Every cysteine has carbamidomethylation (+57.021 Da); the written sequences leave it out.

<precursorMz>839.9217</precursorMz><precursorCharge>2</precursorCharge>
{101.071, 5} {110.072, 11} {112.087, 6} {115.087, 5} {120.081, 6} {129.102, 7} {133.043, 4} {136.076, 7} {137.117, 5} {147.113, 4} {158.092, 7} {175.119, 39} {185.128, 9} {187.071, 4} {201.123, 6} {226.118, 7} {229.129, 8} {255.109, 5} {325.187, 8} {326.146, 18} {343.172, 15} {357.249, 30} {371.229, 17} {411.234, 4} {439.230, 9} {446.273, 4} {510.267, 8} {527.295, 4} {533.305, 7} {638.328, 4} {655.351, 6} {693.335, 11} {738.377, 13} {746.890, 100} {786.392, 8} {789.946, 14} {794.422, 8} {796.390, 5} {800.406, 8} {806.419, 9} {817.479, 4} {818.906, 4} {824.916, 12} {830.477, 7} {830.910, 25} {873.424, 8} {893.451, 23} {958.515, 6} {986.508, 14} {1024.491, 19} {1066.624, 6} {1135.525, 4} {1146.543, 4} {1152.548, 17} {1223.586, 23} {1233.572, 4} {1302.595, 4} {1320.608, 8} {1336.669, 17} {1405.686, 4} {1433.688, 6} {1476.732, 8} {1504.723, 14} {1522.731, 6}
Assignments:
175.119  y1
446.273  y4
533.305  y5
693.335  y6
806.419  y7
893.451  y8
1024.491  y9
1152.548  y10
1223.586  y11
1336.669  y12
746.890  y13²⁺
187.071  b2
343.172  b3
527.295  b5
655.351  b6
786.392  b7
873.424  b8
986.508  b9
1146.543  b10
1233.572  b11
1320.608  b12
1433.688  b13
1504.723  b14
158.092  y1-NH3
229.129  y2-NH3
1135.525  y10-NH3
738.377  y13-NH3²⁺
326.146  b3-NH3
439.230  b4-NH3
510.267  b5-NH3
638.328  b6-NH3
1302.595  b12-H2O
958.515  a9
1405.686  a13
1476.732  a14
830.910  p-H2O²⁺
185.128  internal LA
201.123  internal SI
101.071  imm(Q)
112.087  imm(R-NH3)
133.043  imm(C(cam))
Sequence: ADRLAQMSICSSLAR - very high
Molecular formula: C67H119N23O23S2; Calculated monoisotopic mass: 1677.8291 Da; Matched intensity: 73%; Protein match: 3'(2'),5'-bisphosphate nucleotidase 1 (BPNT1, O95861); Stretches of unproven order: A1-D2

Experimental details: The sample is from Homo sapiens. Sample details: strain: HEK293; material: cells; extract: total proteome; method: SILAC labelling; fraction: 10. The digest was prepared with trypsin. Frag. method: HCD.